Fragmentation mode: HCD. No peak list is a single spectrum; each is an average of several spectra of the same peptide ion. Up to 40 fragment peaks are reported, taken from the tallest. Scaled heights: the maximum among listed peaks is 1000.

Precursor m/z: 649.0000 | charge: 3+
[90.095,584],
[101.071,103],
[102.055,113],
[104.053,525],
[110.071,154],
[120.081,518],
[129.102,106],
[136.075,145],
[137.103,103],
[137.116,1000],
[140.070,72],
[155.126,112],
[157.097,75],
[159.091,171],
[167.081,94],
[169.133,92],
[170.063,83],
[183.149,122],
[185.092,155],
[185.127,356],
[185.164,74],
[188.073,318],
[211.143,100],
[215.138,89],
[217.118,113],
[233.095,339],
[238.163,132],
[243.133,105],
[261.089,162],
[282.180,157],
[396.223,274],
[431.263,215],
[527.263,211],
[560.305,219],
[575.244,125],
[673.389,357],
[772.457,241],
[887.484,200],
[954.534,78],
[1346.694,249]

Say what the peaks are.
y1 +R[Label:13C(6)15N(4)] 185.127
y3 +FV 431.263
y4 +E 560.305
y5 +L 673.389
y6 +V 772.457
y7 +D 887.484
y11 1346.694
b2 +ME 261.089
a2 233.095
int. PS-CO 157.097
int. PS-H2O 167.081
int. PS 185.092
int. LE-CO 215.138
int. TK[Label:13C(6)15N(2)] 238.163
int. LE 243.133
int. PSFQD 575.244
imm Q 101.071
imm E 102.055
imm M 104.053
imm F 120.081

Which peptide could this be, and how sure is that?
METTK[Label:13C(6)15N(2)]PSFQDVLEFVR[Label:13C(6)15N(4)], very strong